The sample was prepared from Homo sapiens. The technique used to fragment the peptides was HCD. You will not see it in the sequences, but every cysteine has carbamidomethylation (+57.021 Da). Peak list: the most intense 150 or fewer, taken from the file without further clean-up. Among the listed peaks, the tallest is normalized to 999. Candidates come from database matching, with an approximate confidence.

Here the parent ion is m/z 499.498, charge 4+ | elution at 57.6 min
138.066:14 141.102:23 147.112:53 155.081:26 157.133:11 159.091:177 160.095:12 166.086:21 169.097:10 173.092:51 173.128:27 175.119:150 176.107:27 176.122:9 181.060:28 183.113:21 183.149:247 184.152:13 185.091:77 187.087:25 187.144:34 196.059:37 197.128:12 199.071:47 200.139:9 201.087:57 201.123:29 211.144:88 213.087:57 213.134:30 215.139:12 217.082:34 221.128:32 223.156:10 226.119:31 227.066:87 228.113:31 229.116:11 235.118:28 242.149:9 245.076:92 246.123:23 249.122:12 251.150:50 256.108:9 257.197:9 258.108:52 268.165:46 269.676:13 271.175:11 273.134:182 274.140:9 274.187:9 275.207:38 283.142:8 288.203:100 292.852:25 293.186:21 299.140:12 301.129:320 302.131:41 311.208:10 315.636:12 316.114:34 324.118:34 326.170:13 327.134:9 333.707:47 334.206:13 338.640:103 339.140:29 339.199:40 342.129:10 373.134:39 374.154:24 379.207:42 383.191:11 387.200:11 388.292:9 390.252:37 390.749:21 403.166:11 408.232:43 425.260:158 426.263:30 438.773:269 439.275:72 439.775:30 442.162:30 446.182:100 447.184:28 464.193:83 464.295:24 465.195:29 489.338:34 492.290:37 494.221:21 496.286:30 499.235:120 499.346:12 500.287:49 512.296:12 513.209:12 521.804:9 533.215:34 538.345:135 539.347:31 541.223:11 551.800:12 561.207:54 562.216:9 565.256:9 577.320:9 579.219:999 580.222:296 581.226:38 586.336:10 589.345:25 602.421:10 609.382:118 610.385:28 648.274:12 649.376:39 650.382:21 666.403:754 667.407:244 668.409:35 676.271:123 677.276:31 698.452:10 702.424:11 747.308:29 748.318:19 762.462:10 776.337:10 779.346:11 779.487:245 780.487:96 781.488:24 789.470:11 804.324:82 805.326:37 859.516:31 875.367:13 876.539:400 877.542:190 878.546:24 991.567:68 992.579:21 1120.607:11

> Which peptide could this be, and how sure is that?
HYYDPAGAEDPLGAIHLR
Assignment confidence: firm, 99%

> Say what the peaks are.
579.219 b4; 666.403 y6; 876.539 y8; 301.129 b2; 580.222 b4 M+1; 438.773 y8^2; 183.149 int PL-CO; 779.487 y7; 667.407 y6 M+1; 877.542 y8 M+1; 273.134 a2; 425.260 y3; 175.119 y1; 538.345 y4; 676.271 b5; 609.382 y5; 338.640 b5^2; 446.182 b3-H2O; 288.203 y2; 780.487 y7 M+1; 245.076 int ED; 211.144 int PL; 227.066 int ED-H2O; 464.193 b3; 804.324 b7; 185.091 int DP-CO; 439.275 y8^2 M+1; 991.567 y9; 213.087 int DP; 201.087 int AE; 561.207 b4-H2O; 258.108 int GAE; 173.092 int AE-CO; 251.150 int IH; 333.707 y6^2; 268.165 int PLG; 408.232 y3-NH3; 379.207 int GAIH; 302.131 b2 M+1; 339.199 int PLGA; 373.134 int GAED; 649.376 y6-NH3; 581.226 b4 M+2; 805.326 b7 M+1; 668.409 y6 M+2; 217.082 int ED-CO; 324.118 int EDP-H2O; 316.114 int AED; 677.276 b5 M+1; 539.347 y4 M+1; 859.516 y8-NH3; 226.119 int PAG; 426.263 y3 M+1; 496.286 y9^2; 439.775 y8^2 M+2; 442.162 int YYD; 213.134 y3^2; 465.195 b3 M+1; 747.308 b6; 339.140 b5^2 M+1; 447.184 int YDPA; 610.385 y5 M+1; 292.852 y8^3; 589.345 int PLGAIH; 781.488 y7 M+2; 374.154 b6^2; 878.546 y8 M+2; 141.102 int PA-CO; 293.186 y8^3 M+1; 650.382 y6-NH3 M+1; 992.579 y9 M+1; 748.318 b6 M+1; 184.152 int PL-CO M+1; 326.170 int DPL; 875.367 b8; 334.206 y6^2 M+1; 269.676 y4^2; 299.140 int YY-CO; 648.274 a5; 551.800 y10-H2O^2; 271.175 y2-NH3; 541.223 int PAGAED; 1120.607 y10; 383.191 int DPLG; 762.462 y7-NH3; 342.129 int EDP; 223.156 int IH-CO; 776.337 a7; 169.097 int PA; 176.122 y1 M+1; 274.140 a2 M+1; 242.149 int LGA; 327.134 int YY; 562.216 b4-H2O M+1